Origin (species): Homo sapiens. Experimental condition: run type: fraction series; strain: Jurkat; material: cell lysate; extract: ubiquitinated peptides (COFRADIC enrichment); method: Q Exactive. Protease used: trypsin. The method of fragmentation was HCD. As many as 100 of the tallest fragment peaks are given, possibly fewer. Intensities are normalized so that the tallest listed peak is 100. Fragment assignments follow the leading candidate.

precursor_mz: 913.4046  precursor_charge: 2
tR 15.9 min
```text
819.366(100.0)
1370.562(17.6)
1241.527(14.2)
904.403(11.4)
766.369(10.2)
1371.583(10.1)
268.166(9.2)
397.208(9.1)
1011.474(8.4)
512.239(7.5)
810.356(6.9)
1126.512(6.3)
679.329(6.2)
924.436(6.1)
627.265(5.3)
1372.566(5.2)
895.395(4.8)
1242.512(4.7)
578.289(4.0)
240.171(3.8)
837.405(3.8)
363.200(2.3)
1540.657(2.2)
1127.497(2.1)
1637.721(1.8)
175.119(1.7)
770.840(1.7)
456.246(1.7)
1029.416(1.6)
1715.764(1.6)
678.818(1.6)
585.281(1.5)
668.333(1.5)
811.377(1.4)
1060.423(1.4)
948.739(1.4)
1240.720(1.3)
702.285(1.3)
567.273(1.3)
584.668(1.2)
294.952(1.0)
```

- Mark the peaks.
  [(175.119, "y1 +R"), (363.200, "y3 +ST"), (578.289, "y5 +SQ"), (679.329, "y6 +T"), (766.369, "y7 +S"), (837.405, "y8 +A"), (924.436, "y9 +S"), (1011.474, "y10 +S"), (1126.512, "y11 +D"), (1241.527, "y12 +D"), (1370.562, "y13 +E"), (1540.657, "y14 +K[+42.0106]"), (770.840, "y14++"), (1637.721, "y15 +P"), (819.366, "y15++"), (456.246, "b4"), (585.281, "b5 +E"), (1060.423, "b10"), (810.356, "y15-H2O++"), (567.273, "b5-H2O"), (904.403, "prec-H2O++"), (240.171, "internal-PK[+42.0106]-CO"), (268.166, "internal-PK[+42.0106]"), (397.208, "internal-PK[+42.0106]E"), (512.239, "internal-PK[+42.0106]ED"), (627.265, "internal-PK[+42.0106]EDD")]

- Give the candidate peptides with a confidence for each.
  {"STPK[+42.0106]EDDSSASTSQSTR": 0.95}